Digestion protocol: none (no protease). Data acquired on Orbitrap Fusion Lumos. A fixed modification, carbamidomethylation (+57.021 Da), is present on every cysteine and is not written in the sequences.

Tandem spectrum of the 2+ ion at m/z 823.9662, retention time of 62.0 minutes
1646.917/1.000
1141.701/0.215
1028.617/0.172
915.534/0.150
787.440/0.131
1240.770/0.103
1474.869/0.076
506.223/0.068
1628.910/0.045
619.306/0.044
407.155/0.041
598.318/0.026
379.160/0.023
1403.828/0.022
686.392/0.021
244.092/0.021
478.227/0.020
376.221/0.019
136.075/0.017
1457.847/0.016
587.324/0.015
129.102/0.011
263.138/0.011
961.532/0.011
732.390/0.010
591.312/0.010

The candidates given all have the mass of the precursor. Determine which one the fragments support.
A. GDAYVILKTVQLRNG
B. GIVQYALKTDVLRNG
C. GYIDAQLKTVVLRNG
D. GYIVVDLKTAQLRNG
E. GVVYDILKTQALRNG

A, GDAYVILKTVQLRNG. Matches (b and y ions) = 16 for A, 1 for B, 1 for C, 2 for D and 1 for E.

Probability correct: 0.99
What each peak is:
587.324	y5
686.392	y6
787.440	y7
915.534	y8
1028.617	y9
1141.701	y10
1240.770	y11
1403.828	y12
1474.869	y13
244.092	b3
407.155	b4
506.223	b5
619.306	b6
732.390	b7
961.532	b9
1457.847	b13
379.160	a4
478.227	a5
591.312	a6
1646.917	p
263.138	int YV
376.221	int YVI
136.075	Imm-Y